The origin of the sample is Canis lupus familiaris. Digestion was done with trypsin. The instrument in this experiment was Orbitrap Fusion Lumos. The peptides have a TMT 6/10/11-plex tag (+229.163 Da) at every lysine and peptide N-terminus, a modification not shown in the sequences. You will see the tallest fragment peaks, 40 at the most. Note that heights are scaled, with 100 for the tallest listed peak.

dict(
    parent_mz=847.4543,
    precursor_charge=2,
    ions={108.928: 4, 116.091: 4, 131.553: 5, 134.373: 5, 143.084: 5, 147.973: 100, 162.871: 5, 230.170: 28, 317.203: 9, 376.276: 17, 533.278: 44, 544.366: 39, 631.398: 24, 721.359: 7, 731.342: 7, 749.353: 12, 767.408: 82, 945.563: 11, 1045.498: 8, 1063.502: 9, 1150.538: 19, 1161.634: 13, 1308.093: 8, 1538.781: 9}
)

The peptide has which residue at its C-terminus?
K, lysine.

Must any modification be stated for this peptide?
No modification to report.

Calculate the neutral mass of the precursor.
1692.894 Da, found by subtracting 1.00728 from the m/z and multiplying the difference by 2.

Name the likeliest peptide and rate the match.
STDSEVSQSPAK, probability 99%

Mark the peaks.
376.276 -> y1 +K; 544.366 -> y3 +PA; 631.398 -> y4 +S; 945.563 -> y7 +VSQ; 1161.634 -> y9 +SE; 317.203 -> b1 +S; 533.278 -> b3 +TD; 749.353 -> b5 +SE; 1063.502 -> b8 +VSQ; 1150.538 -> b9 +S; 731.342 -> b5-H2O; 1045.498 -> b8-H2O; 721.359 -> a5; 230.170 -> whole tag

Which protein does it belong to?
CCR4-NOT transcription complex subunit 3 (CNOT3, A0A8C0M1P4), residues 291 to 302.

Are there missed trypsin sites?
Missed sites: 0.

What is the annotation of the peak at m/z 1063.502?
m/z 1063.502 represents b8, namely the first 8 residues (STDSEVSQ), charge 1+.

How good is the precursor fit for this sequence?
The computed m/z is 847.4541; the error is therefore +0.3 ppm.